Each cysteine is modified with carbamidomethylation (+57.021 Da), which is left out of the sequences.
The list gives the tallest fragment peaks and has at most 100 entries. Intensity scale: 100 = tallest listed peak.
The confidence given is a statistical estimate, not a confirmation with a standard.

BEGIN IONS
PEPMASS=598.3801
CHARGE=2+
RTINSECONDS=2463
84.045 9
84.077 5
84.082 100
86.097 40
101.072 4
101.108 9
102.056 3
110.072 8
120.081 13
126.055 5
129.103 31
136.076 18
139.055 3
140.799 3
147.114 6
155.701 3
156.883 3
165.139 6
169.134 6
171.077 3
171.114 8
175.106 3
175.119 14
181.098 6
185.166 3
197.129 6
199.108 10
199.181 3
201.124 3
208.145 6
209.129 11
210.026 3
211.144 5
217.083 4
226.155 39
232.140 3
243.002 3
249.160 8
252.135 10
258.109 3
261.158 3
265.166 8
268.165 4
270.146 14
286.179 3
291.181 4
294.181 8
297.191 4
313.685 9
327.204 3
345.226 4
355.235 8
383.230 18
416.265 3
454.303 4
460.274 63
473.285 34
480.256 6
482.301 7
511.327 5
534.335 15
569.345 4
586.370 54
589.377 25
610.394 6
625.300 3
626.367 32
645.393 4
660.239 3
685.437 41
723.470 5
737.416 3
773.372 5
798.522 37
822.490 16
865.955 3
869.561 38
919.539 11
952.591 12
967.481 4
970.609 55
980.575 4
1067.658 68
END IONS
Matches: {"KPTALVLGALGR": "99%"}
Modifications: none | Precursor error: +0.7 ppm | Matched intensity: 66% | Bond coverage: 11 of 11 | Precursor neutral mass: 1194.746 Da
Peaks accounted for:
K-NH3 immonium 84.082
L/I immonium 86.097
a1 101.108
int(LG) 171.114
y1 175.119
int(PT-H2O) 181.098
int(PT) 199.108
b2-H2O 208.145
b2-NH3 209.129
b2 226.155
y2 232.140
int(PTA-H2O) 252.135
int(TAL-H2O) 268.165
int(PTA) 270.146
int(TAL) 286.179
b6-NH3^2+ 297.191
b3 327.204
y3 345.226
int(LGAL) 355.235
int(PTAL) 383.230
y4 416.265
y5 473.285
int(PTALV) 482.301
b5 511.327
y11^2+ 534.335
y6-NH3 569.345
y6 586.370
parent-H2O^2+ 589.377
b6 610.394
y7 685.437
y8 798.522
y9 869.561
y10-H2O 952.591
y10 970.609
y11 1067.658

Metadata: The origin of the sample is Fusarium graminearum. Recorded for this sample: extract: stress granule-enriched fraction. Enzyme: trypsin. Tandem mass spectra were obtained on Q Exactive.